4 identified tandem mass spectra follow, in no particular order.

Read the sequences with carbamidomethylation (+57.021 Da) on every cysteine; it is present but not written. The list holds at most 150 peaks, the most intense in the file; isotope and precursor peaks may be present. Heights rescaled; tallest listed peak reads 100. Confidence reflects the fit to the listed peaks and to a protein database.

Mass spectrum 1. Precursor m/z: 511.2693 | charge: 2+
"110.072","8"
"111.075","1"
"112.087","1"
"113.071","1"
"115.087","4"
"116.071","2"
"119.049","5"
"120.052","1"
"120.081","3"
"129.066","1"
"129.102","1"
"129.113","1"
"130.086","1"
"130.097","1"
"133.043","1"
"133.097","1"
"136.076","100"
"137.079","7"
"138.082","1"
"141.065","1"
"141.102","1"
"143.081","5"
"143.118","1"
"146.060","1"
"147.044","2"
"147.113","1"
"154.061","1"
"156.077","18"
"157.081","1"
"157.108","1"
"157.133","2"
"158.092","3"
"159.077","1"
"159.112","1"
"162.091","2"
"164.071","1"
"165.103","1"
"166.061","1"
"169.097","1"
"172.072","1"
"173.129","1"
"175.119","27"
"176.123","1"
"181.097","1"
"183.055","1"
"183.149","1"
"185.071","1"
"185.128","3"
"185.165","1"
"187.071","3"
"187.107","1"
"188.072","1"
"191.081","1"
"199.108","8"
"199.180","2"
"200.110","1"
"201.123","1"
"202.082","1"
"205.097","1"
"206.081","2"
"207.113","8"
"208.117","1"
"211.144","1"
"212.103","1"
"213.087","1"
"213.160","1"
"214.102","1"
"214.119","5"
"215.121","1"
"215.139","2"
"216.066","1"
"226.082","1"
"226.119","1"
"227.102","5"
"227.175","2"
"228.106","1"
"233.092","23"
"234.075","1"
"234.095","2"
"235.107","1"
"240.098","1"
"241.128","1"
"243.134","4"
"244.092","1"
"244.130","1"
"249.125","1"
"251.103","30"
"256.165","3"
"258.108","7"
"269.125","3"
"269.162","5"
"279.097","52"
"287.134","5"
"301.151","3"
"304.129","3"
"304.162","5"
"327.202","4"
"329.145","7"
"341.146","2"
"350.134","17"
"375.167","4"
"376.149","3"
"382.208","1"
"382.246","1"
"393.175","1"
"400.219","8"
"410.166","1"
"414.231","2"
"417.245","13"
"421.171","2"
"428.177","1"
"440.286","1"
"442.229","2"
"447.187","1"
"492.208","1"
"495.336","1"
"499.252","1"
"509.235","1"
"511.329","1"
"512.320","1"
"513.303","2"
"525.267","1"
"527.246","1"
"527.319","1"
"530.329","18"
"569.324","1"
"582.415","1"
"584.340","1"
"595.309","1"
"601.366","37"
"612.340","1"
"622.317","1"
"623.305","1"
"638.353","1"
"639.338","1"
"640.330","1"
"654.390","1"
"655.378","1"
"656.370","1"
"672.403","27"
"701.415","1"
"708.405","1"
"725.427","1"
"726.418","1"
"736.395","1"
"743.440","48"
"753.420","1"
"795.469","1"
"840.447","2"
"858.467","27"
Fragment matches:
m/z 175.119: y1 +R
m/z 304.162: y2 +E
m/z 417.245: y3 +L
m/z 530.329: y4 +I
m/z 601.366: y5 +A
m/z 672.403: y6 +A
m/z 743.440: y7 +A
m/z 858.467: y8 +D
m/z 279.097: b2 +YD
m/z 350.134: b3 +A
m/z 421.171: b4 +A
m/z 492.208: b5 +A
m/z 157.108: y1-H2O
m/z 158.092: y1-NH3
m/z 287.134: y2-NH3
m/z 400.219: y3-NH3
m/z 512.320: y4-H2O
m/z 513.303: y4-NH3
m/z 584.340: y5-NH3
m/z 654.390: y6-H2O
m/z 655.378: y6-NH3
m/z 725.427: y7-H2O
m/z 726.418: y7-NH3
m/z 251.103: a2
m/z 393.175: a4
m/z 115.087: internal AA-CO
m/z 143.081: internal AA
m/z 157.133: internal AI-CO
m/z 159.077: internal DA-CO
m/z 185.128: internal AI
m/z 187.071: internal DA
m/z 199.180: internal IL-CO
m/z 214.119: internal AAA
m/z 215.139: internal LE-CO
m/z 227.175: internal IL
m/z 243.134: internal LE
m/z 256.165: internal AAI
m/z 258.108: internal DAA
m/z 327.202: internal AAAI
m/z 329.145: internal DAAA
m/z 112.087: R-NH3 immonium
m/z 129.113: R immonium
m/z 136.076: Y immonium
m/z 137.079: Y immonium+i
m/z 138.082: Y immonium+2i
m/z 176.123: y1+i
m/z 215.121: internal AAA+i
Top hit: YDAAAILER [secure]

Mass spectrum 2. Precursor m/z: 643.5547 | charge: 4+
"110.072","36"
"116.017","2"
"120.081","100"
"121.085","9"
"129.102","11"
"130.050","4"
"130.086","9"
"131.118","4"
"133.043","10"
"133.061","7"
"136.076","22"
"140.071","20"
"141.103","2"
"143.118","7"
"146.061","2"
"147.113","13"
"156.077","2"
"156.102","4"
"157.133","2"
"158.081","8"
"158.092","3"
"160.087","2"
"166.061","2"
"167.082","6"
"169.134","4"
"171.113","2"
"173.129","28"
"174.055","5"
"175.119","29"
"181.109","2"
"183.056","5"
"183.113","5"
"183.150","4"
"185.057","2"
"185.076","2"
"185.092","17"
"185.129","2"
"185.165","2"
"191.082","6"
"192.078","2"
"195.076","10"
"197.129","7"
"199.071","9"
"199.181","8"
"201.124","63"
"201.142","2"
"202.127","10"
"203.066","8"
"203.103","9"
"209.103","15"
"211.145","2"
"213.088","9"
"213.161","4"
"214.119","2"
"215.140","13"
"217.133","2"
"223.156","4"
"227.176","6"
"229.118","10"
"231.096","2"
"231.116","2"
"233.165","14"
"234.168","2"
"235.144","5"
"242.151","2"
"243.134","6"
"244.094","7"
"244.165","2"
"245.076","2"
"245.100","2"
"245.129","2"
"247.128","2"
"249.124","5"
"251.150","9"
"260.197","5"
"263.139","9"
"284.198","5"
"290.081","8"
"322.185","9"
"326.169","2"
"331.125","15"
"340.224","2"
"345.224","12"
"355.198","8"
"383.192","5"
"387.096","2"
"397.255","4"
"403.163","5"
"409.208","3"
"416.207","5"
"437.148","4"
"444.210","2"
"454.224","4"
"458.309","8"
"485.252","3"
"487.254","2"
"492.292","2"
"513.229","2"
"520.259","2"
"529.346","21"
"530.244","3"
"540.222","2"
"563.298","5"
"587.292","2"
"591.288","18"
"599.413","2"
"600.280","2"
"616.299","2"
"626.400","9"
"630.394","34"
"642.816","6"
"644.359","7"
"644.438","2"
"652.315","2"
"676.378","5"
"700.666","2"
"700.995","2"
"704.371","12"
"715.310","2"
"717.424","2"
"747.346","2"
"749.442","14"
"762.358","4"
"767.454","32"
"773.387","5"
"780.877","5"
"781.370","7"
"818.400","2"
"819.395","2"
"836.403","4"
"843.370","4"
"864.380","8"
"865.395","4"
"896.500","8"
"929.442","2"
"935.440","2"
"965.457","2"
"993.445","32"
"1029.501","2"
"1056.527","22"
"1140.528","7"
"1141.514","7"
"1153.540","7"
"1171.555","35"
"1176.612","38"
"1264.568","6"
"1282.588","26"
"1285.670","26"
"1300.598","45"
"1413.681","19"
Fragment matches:
m/z 175.119: y1 +R
m/z 345.224: y3 +AV
m/z 458.309: y4 +L
m/z 529.346: y5 +A
m/z 630.394: y6 +T
m/z 767.454: y7 +H
m/z 896.500: y8 +E
m/z 1056.527: y9 +C
m/z 1171.555: y10 +D
m/z 1300.598: y11 +E
m/z 1413.681: y12 +I
m/z 780.877: y13²⁺ +F
m/z 700.666: y17³⁺
m/z 231.096: b2 +ET
m/z 158.092: y1-NH3
m/z 749.442: y7-H2O
m/z 520.259: y9-NH3²⁺
m/z 1153.540: y10-H2O
m/z 1282.588: y11-H2O
m/z 213.088: b2-H2O
m/z 383.192: b4-H2O
m/z 591.288: b6-H2O
m/z 704.371: b7-H2O
m/z 993.445: b9-H2O
m/z 203.103: a2
m/z 143.118: internal GL-CO
m/z 157.133: internal LA-CO
m/z 171.113: internal GL
m/z 181.109: internal AH-CO
m/z 185.129: internal LA
m/z 209.103: internal AH
m/z 215.140: internal IE-CO
m/z 223.156: internal HL-CO
m/z 242.151: internal GLA
m/z 243.134: internal IE
m/z 245.076: internal ED
m/z 251.150: internal HL
m/z 284.198: internal LAV
m/z 290.081: internal CE
m/z 322.185: internal LAH
m/z 403.163: internal LCE
m/z 437.148: internal CEF
m/z 540.222: internal HLCE
m/z 110.072: H immonium
m/z 120.081: F immonium
m/z 133.043: C(cam) immonium
m/z 121.085: F immonium+i
m/z 700.995: y17³⁺+i
Top hit: ETGLAHLCEFIEDCEHTALAVR [secure]

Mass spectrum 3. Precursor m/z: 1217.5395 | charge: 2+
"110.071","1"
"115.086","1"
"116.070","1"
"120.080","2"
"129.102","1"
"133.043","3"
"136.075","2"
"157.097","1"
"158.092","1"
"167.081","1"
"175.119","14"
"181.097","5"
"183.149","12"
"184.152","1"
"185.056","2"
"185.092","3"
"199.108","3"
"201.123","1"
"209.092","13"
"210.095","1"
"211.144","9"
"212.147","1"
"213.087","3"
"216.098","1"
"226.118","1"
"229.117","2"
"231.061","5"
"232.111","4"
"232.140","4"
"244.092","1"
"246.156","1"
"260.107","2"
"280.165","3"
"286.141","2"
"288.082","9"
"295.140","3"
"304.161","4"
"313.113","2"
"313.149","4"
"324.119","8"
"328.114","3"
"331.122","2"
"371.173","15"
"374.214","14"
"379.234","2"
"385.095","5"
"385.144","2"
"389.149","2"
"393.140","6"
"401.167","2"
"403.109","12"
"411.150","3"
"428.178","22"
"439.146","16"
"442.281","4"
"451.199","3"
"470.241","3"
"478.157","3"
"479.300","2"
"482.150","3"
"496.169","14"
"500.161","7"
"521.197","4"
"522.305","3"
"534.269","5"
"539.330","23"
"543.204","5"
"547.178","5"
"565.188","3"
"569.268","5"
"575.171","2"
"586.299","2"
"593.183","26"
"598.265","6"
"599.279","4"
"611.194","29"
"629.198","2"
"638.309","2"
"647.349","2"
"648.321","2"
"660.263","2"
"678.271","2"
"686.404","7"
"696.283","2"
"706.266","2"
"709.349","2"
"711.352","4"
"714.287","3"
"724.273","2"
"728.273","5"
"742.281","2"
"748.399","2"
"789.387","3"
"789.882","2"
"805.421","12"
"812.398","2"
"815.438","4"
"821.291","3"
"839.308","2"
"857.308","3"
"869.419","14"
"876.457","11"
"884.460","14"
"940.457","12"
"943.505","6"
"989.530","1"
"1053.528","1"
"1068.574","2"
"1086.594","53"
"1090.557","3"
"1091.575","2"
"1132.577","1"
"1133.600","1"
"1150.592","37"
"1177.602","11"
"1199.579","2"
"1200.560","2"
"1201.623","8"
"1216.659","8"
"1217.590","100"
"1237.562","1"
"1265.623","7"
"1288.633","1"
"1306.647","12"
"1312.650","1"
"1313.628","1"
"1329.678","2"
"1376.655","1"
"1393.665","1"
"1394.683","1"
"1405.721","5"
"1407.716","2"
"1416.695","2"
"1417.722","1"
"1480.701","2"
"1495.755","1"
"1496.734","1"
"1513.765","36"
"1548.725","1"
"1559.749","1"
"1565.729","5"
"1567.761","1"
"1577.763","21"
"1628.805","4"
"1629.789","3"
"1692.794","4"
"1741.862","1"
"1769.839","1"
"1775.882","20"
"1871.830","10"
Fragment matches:
m/z 175.119: y1 +R
m/z 304.161: y2 +E
m/z 451.199: y3 +M[Oxidation]
m/z 598.265: y4 +F
m/z 711.352: y5 +I
m/z 812.398: y6 +T
m/z 869.419: y7 +G
m/z 940.457: y8 +A
m/z 1053.528: y9 +I
m/z 1150.592: y10 +P
m/z 1265.623: y11 +D
m/z 1393.665: y12 +Q
m/z 1480.701: y13 +S
m/z 1577.763: y14 +P
m/z 789.387: y14²⁺
m/z 1692.794: y15 +D
m/z 629.198: b6
m/z 742.281: b7 +I
m/z 857.308: b8 +D
m/z 158.092: y1-NH3
m/z 534.269: y4-CH4SO
m/z 647.349: y5-CH4SO
m/z 748.399: y6-CH4SO
m/z 805.421: y7-CH4SO
m/z 876.457: y8-CH4SO
m/z 1086.594: y10-CH4SO
m/z 1132.577: y10-H2O
m/z 1201.623: y11-CH4SO
m/z 1329.678: y12-CH4SO
m/z 1376.655: y12-NH3
m/z 1513.765: y14-CH4SO
m/z 1559.749: y14-H2O
m/z 209.092: b2-H2O
m/z 324.119: b3-H2O
m/z 439.146: b4-H2O
m/z 496.169: b5-H2O
m/z 611.194: b6-H2O
m/z 724.273: b7-H2O
m/z 839.308: b8-H2O
m/z 199.108: a2
m/z 286.141: internal GDI
m/z 288.082: internal DDG
m/z 295.140: internal PSQ-H2O
m/z 313.113: internal SQD-H2O
m/z 313.149: internal PSQ
m/z 328.114: internal PDD
m/z 331.122: internal SQD
m/z 401.167: internal DGDI
m/z 403.109: internal DDGD
m/z 428.178: internal DPSQ
m/z 500.161: internal PDDGD
m/z 120.080: F immonium
m/z 210.095: b2-H2O+i
m/z 789.882: y14²⁺+i
Top hit: EPDDGDIDPSQDPIAGTIFM[Oxidation]ER [secure]

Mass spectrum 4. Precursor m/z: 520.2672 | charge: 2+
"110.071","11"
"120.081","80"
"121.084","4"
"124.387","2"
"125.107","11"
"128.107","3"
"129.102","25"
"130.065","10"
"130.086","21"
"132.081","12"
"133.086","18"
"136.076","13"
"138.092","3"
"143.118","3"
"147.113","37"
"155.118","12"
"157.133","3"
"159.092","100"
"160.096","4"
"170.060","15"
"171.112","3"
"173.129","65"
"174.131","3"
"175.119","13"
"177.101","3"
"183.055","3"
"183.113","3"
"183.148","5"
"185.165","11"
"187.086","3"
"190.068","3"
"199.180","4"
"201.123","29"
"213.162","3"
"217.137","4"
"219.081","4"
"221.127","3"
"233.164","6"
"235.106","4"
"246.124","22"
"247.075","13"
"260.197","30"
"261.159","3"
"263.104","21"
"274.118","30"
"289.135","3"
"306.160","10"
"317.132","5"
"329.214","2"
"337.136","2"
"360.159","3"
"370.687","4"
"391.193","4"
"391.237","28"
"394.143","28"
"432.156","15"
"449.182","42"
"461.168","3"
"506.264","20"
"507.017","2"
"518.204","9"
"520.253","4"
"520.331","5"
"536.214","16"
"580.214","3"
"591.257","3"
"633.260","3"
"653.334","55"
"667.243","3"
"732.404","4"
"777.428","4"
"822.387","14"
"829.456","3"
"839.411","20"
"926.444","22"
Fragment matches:
m/z 147.113: y1 +K
m/z 260.197: y2 +I
m/z 391.237: y3 +M
m/z 506.264: y4 +D
m/z 653.334: y5 +F
m/z 839.411: y6 +W
m/z 926.444: y7 +S
m/z 201.123: b2 +LS
m/z 129.102: y1-H2O
m/z 130.086: y1-NH3
m/z 822.387: y6-NH3
m/z 183.113: b2-H2O
m/z 173.129: a2
m/z 219.081: internal DM-CO
m/z 235.106: internal FD-CO
m/z 246.124: internal SW-CO
m/z 247.075: internal DM
m/z 263.104: internal FD
m/z 274.118: internal SW
m/z 360.159: internal DMI
m/z 394.143: internal FDM
m/z 449.182: internal WFD
m/z 536.214: internal SWFD
m/z 120.081: F immonium
m/z 159.092: W immonium
m/z 121.084: F immonium+i
m/z 160.096: W immonium+i
m/z 174.131: a2+i
Top hit: LSWFDMIK [secure]

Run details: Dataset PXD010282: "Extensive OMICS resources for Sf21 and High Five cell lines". Organisms in this study: Spodoptera frugiperda and Trichoplusia ni. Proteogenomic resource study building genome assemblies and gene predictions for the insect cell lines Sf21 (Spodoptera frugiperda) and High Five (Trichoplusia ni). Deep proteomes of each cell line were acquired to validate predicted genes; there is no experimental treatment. Protease for the digest: trypsin. Where isotope peaks gave a fragment's charge, it was converted to its singly charged m/z.